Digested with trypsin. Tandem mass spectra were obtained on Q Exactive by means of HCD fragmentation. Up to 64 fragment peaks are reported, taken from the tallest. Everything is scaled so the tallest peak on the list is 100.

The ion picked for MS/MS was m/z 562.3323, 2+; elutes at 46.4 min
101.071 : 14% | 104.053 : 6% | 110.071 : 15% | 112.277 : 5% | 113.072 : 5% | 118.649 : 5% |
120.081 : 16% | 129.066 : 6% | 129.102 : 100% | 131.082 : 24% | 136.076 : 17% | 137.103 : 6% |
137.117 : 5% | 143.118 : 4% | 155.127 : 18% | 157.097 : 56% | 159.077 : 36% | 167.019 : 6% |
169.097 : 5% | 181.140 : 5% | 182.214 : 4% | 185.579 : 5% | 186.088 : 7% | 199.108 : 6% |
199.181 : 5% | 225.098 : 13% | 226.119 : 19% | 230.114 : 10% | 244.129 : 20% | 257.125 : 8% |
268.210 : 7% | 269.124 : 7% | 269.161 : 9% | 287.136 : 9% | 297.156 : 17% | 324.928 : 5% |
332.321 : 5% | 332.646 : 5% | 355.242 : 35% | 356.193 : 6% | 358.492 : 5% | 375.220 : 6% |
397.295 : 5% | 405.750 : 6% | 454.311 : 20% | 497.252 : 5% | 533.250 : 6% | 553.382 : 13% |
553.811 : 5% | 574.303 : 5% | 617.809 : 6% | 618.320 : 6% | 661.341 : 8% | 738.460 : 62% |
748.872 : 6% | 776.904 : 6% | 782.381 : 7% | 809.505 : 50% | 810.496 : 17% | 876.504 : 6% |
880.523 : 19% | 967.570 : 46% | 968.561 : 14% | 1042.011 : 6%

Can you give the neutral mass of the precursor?
Neutral mass = 2 × (m/z − 1.00728) = 1122.650 Da.

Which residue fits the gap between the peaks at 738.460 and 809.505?
The spacing of 71.045 matches alanine (A), whose residue mass is 71.037.

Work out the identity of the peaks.
* 155.127 = y1
* 268.210 = y2
* 355.242 = y3
* 454.311 = y4
* 553.382 = y5
* 738.460 = y7
* 809.505 = y8
* 880.523 = y9
* 967.570 = y10
* 157.097 = b2
* 244.129 = b3
* 137.117 = y1-H2O
* 226.119 = b3-H2O
* 297.156 = b4-H2O
* 129.102 = a2
* 553.811 = precursor-NH3++
* 129.066 = internal-AG
* 131.082 = internal-SA-CO
* 159.077 = internal-SA
* 186.088 = internal-GQ
* 230.114 = internal-SAA
* 257.125 = internal-AGQ
* 287.136 = internal-SAAG
* 356.193 = internal-AGQV
* 101.071 = imm Q

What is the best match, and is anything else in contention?
GVSAAGQVVSLK(+8) [confident, 99%]

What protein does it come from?
Pseudouridylate synthase 1 homolog (PUS1, Q9Y606), residues 148 to 159.

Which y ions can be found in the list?
y1, y2, y3, y4, y5, y7, y8, y9 and y10.

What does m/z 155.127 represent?
The peak at m/z 155.127 is y1: the last residue (K), charge 1+.

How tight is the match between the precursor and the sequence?
From the calculated m/z, 562.3317, an error of +1.1 ppm follows.